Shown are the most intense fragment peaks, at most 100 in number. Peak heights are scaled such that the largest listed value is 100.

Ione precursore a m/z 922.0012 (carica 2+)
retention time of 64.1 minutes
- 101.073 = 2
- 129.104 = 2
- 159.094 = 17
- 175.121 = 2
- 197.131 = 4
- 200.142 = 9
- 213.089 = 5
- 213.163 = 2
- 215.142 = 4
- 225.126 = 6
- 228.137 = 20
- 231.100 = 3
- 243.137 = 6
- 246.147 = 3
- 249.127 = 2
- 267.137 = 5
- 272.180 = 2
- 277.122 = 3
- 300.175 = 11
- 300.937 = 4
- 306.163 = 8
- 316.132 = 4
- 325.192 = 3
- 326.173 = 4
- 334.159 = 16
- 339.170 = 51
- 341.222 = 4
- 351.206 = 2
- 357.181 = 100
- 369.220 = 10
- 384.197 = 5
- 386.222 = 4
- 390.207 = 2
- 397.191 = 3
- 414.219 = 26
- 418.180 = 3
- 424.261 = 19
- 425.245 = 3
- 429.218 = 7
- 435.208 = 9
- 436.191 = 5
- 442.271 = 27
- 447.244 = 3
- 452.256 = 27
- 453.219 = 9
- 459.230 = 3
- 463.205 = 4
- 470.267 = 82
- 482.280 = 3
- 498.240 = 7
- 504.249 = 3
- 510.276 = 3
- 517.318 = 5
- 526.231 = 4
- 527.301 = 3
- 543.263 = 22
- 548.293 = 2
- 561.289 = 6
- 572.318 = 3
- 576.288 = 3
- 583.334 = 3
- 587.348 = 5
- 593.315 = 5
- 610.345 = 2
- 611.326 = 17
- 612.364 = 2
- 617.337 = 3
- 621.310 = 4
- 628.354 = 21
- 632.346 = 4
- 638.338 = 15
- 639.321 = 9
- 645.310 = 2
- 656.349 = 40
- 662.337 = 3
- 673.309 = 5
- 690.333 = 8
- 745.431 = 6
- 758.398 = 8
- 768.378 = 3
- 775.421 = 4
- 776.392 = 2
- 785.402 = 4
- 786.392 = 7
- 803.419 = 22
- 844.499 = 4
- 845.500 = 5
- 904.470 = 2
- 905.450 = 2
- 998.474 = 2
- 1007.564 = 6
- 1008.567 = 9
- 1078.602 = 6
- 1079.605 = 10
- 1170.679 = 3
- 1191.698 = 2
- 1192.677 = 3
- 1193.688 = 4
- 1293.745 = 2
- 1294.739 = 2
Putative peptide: unknown

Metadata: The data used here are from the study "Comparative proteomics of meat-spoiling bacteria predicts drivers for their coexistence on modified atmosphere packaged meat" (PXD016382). Recorded for this sample: material: bacterial cells; medium: meat simulation medium; time: exponential growth phase. The protein sample was treated with trypsin for digestion. Instrument: Q Exactive HF-X (fragmentation by HCD).